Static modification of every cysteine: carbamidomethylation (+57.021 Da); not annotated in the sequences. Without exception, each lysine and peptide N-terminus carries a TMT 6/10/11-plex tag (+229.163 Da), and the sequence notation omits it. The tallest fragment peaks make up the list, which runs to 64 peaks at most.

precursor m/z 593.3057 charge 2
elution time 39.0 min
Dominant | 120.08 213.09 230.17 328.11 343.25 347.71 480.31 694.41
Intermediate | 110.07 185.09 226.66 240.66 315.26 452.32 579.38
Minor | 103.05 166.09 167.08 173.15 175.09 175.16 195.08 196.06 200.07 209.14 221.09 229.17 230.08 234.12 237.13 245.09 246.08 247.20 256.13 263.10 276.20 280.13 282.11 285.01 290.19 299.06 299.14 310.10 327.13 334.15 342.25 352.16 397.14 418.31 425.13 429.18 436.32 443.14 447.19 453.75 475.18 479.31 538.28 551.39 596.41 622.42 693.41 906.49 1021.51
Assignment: LHVDPDNF (near certain)
Calculated monoisotopic mass: 1184.6029 Da
Observed mass: 1184.597 Da
Residues the ladder does not order: P5-D6
Fragment annotation:
110.07 immonium H
120.08 immonium F
166.09 y1
185.09 DP-CO internal
209.14 HV-CO internal
213.09 DP internal
230.08 DN internal
230.17 tag ion
237.13 HV internal
263.10 y2-NH3
280.13 y2
315.26 a1
327.13 PDN internal
328.11 DPD internal
343.25 b1
347.71 b4++
352.16 HVD internal
452.32 a2
453.75 b6++
475.18 y4-NH3
480.31 b2
551.39 a3
579.38 b3
694.41 b4
906.49 b6

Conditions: Material from Danio rerio was analysed. The sample: material: liver; time: 21 days exposure. The proteins had been digested by trypsin. Spectra from Q Exactive.